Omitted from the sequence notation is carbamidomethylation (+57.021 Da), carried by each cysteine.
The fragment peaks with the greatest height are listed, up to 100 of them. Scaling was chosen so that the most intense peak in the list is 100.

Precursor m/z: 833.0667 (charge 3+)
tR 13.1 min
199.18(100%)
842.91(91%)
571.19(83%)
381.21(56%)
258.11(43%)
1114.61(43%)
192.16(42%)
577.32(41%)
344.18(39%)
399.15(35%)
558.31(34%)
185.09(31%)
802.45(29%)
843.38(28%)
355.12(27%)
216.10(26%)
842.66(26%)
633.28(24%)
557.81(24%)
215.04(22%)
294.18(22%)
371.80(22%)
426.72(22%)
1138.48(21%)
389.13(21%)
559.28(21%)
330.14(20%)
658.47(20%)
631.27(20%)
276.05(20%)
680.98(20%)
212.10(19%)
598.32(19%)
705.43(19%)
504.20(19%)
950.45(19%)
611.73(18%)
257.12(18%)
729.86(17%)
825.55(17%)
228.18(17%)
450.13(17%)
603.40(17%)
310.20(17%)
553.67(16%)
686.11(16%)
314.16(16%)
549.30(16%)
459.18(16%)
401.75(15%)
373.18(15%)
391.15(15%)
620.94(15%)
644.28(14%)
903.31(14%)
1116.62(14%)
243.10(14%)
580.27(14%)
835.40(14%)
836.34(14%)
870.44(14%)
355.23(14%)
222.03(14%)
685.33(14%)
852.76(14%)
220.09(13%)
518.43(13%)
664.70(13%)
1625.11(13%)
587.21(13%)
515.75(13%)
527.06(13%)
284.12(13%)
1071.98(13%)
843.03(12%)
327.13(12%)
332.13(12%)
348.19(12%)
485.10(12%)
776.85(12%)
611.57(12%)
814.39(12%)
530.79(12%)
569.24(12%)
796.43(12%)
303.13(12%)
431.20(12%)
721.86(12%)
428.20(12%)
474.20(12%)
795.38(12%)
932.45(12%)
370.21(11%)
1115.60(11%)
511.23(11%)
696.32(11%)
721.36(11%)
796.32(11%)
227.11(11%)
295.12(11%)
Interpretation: LLQQDSQPEGDGDPNTPKPVSFK
Estimated probability: 90%
Could also be: nothing close
Elemental formula: C108H169N29O39 | Error: -14.0 ppm | Share of listed intensity explained: 31% | Cleavages seen: 11 of 22 | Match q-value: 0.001
Identified fragments:
294.18 y2+
381.21 y3+
577.32 y5+
705.43 y6+
401.75 y7++
1114.61 y10+
557.81 y10++
729.86 y14++
842.91 y16++
950.45 y18++
1071.98 y20++
795.38 y22+++
355.23 b3+
598.32 b5+
549.30 y10-NH3++
721.36 y14-NH3++
199.18 a2+
284.12 internal PEG
399.15 internal PEGD
459.18 internal QQDS
558.31 y10++ iso1

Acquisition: Digestion: trypsin.